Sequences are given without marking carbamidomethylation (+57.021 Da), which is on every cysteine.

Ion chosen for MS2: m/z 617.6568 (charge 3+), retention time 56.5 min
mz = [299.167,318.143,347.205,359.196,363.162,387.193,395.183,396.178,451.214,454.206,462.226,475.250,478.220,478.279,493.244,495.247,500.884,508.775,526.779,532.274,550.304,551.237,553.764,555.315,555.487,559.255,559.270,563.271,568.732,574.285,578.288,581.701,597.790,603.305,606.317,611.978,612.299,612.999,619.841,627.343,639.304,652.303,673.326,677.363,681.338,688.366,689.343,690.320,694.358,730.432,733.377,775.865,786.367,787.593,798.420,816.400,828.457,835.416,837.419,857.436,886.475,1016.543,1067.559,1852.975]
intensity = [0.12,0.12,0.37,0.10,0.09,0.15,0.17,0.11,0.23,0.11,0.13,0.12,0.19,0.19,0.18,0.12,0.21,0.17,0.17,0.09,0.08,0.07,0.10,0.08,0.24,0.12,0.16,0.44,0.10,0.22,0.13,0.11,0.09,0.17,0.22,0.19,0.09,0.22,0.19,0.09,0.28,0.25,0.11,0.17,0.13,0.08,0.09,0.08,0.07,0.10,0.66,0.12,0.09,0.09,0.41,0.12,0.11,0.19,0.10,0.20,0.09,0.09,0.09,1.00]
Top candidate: ALQAGHWAPSVGLTDATR
How sure: strong, 90%
Could also be: none found
Modified residues: none
Elemental formula: C81H127N25O25
Mass error: +2.7 ppm
Intensity explained: 22%
Bond coverage: 5 of 17
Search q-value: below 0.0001
Observed mass: 1849.949 Da
Order taken from the database: A1-A8, P9-V11, G12-L13, A16-R18
Fragment annotation: y3+ at 347.205; HWA internal at 395.183; y4+ at 462.226; y10++ at 508.775; y5+ at 563.271; prec-NH3+++ at 611.978; y7+ at 733.377; b8+ at 835.416; y10+ at 1016.543

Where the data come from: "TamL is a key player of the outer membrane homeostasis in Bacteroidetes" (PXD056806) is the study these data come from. Sample organism: Flavobacterium johnsoniae. Sample conditions: medium: CYE medium. Protein digestion was performed with trypsin. Acquired on timsTOF Pro.